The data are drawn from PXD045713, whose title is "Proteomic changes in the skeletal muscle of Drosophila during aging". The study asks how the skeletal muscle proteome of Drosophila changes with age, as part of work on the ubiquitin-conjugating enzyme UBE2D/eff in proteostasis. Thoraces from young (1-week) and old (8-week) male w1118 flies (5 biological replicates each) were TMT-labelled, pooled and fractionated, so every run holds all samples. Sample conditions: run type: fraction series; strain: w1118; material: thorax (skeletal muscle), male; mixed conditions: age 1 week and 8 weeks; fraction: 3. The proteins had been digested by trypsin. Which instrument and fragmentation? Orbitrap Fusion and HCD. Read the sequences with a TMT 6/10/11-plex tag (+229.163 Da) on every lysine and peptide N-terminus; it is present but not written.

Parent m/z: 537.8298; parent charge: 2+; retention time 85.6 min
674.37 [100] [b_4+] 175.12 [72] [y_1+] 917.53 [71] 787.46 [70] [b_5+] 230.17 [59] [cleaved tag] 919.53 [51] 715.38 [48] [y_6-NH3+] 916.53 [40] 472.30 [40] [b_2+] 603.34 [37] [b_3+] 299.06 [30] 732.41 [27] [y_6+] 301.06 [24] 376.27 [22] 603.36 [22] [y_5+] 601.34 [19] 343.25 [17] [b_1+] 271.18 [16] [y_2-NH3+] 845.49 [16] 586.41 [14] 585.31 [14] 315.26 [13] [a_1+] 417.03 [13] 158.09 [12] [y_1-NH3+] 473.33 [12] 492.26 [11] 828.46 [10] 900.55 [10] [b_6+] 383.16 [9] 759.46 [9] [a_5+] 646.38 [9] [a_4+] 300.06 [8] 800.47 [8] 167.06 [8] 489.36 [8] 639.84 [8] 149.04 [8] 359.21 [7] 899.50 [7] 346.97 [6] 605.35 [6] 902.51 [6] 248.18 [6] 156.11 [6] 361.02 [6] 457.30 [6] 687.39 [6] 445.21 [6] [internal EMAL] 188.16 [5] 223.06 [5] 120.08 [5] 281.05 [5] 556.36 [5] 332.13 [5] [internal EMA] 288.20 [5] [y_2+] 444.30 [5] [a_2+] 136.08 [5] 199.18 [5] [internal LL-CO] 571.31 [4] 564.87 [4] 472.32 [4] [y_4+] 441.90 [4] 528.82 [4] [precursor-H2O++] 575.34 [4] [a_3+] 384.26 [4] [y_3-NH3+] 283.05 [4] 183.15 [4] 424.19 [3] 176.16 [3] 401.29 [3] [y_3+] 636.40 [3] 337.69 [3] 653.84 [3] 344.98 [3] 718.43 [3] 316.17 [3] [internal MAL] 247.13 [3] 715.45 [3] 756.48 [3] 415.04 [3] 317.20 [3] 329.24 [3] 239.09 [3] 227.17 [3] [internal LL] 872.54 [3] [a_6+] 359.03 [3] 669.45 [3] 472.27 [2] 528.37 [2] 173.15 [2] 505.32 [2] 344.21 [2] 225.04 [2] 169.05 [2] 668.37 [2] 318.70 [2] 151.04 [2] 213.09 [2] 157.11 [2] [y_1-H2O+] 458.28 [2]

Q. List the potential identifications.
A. IEMALLR
Confidence in the match: high, 99%
Other candidates: none found

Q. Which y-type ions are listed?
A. y1, y2, y3, y4, y5 and y6.

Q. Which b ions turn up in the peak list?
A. b1, b2, b3, b4, b5 and b6.

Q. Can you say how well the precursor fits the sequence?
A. The theoretical value, m/z 537.8308, yields a relative error of -1.8 ppm.